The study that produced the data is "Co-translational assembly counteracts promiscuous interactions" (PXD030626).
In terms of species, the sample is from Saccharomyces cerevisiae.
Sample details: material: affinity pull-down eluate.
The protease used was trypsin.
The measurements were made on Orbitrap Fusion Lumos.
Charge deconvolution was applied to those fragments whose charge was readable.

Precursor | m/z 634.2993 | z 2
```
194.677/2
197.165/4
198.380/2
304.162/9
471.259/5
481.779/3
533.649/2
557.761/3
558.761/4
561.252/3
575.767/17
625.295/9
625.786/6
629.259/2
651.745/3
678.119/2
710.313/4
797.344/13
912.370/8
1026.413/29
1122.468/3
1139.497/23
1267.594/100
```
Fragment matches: y2 +ER at 304.162 | y5 +STW(+31.99) at 710.313 | y6 +S at 797.344 | y7 +D at 912.370 | y8 +N at 1026.413 | y9 +L at 1139.497 | b4 at 471.259 | y9-NH3 at 1122.468 | y9-H2O^2 at 561.252 | precursor-H2O^2 at 625.295 | precursor-NH3^2 at 625.786 | precursor at 1267.594
Top hit: KLNDSSTW(+31.99)ER
Posterior probability: 85%
Runners-up: something unlisted (confidence 15%)
Modified residues: dioxidation on W8 | Calculated monoisotopic mass: 1266.5840 Da | Species: Saccharomyces cerevisiae | Stretches of unproven order: S6-W8, E9-R10